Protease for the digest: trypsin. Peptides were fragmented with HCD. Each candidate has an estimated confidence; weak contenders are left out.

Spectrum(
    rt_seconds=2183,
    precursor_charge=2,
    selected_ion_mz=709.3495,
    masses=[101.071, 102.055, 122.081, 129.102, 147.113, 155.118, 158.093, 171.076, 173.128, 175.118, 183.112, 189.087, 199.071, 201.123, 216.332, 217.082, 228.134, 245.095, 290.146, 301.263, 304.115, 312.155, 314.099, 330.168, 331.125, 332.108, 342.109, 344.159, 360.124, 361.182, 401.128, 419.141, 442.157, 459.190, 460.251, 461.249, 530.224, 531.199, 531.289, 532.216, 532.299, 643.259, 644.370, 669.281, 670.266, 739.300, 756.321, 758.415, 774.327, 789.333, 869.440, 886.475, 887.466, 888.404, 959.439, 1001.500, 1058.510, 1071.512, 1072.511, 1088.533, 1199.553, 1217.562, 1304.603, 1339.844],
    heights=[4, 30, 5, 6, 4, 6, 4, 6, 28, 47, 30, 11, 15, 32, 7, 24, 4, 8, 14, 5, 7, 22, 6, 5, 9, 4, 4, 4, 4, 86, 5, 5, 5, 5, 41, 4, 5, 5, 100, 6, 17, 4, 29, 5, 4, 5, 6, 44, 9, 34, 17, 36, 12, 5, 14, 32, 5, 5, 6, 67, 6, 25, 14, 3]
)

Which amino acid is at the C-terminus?
Arginine, i.e. R.

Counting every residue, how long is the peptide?
Residues: 13.

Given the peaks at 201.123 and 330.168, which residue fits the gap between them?
The peaks are 129.045 apart, matching glutamate (E) with residue mass 129.043.

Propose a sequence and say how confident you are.
1) LSESDQNIAVADR	99%

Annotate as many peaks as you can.
531.289 y5
361.182 y3
1088.533 y10
175.118 y1
758.415 y7
460.251 y4
886.475 y8
1001.500 y9
201.123 b2
183.112 b2-H2O
102.055 immonium E
644.370 y6
173.128 a2
217.082 internal-SE
312.155 b3-H2O
869.440 y8-NH3
199.071 internal-SE-H2O
1304.603 y12
290.146 y2
189.087 internal-SE-CO
774.327 b7
331.125 internal-SDQ
304.115 internal-SES
1072.511 y10-NH3+i
314.099 internal-ESD-H2O
756.321 b7-H2O
1071.512 y10-NH3
330.168 b3
419.141 internal-SESD
228.134 internal-NI
101.071 immonium Q
344.159 y3-NH3
158.093 y1-NH3
643.259 b6-NH3
332.108 internal-ESD